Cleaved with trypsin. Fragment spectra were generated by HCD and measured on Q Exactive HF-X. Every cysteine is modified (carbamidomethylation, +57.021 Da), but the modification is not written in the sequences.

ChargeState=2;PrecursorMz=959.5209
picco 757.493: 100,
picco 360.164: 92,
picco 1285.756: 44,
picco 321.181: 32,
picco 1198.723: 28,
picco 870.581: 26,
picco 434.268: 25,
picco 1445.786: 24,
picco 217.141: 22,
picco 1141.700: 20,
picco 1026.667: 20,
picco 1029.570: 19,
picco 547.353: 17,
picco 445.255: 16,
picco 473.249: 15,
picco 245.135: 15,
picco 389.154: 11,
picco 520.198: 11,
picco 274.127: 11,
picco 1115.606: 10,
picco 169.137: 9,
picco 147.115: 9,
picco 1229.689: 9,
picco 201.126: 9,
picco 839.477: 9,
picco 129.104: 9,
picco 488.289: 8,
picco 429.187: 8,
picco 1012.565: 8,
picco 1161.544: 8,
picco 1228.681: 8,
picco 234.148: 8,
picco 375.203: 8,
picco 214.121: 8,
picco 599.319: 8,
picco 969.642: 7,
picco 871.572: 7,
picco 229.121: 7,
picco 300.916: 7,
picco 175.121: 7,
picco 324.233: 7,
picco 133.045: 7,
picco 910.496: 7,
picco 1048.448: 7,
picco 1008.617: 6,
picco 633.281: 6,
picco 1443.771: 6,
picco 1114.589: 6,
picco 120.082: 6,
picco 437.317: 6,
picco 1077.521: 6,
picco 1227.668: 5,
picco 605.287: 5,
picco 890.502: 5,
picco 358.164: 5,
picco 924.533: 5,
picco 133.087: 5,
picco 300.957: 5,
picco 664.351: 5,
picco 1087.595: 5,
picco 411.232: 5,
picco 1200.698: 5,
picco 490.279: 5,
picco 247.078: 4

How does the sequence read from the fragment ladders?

Precursor at m/z 959.5209 and 2+, hence neutral mass 1917.027 Da.

y ladder (C-terminus first), start = water + proton (19.018):
y1 147.115: +128.097 = K
y2 234.148: +87.033 = S
y3 321.181: +87.033 = S
y4 434.268: +113.087 = L/I
y5 547.353: +113.085 = L/I
y7 757.493: +210.140 = perhaps L/I + P (order unknown)
y8 870.581: +113.088 = L/I
y9 969.642: +99.061 = V
y10 1026.667: +57.025 = G
y11 1141.700: +115.033 = a mass that would fit D
y12 1198.723: +57.023 = G
y13 1285.756: +87.033 = S
y14 1445.786: +160.030 = C(+57.02)
From the end of the y ladder to the whole peptide (MH+): 472.25 = a gap (residues unknown)

b series, read from the N-terminus, beginning at a proton (1.007):
b2 245.135: +244.128 = perhaps F + P, or L/I + M (order unknown)
b3 360.164: +115.029 = D
b4 473.249: +113.085 = L/I
b5 633.281: +160.032 = C(+57.02)
b ion 1161.544: +528.263 = a gap (residues unknown)

Result: (244.128 Da)DLCSG(115.033 Da)GVL(210.140 Da)LLSSK, incomplete where a mass is shown. Read L as L or I.

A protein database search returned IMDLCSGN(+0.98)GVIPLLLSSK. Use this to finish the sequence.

IM accounts for the 244.128 gap (calc. 244.125).
N(+0.98) accounts for the 115.033 gap (calc. 115.027).
PL accounts for the 210.140 gap (calc. 210.137).
Whole peptide: calculated 1916.995 Da, measured 1917.027.

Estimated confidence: 0.99
Fragment assignments:
y1+	147.115
y2+	234.148
y3+	321.181
y4+	434.268
y5+	547.353
y7+	757.493
y8+	870.581
y9+	969.642
y10+	1026.667
y11+	1141.700
y12+	1198.723
y13+	1285.756
y14+	1445.786
b2+	245.135
b3+	360.164
b4+	473.249
b5+	633.281
b11+	1161.544
y1-H2O+	129.104
a2+	217.141
a4+	445.255
a5+	605.287
int. LS	201.126
int. DL	229.121
int. MD	247.078
int. LC	274.127
int. IPL	324.233
int. DLC	389.154
int. IPLL	437.317
int. MDLC	520.198
immonium C(cam)	133.045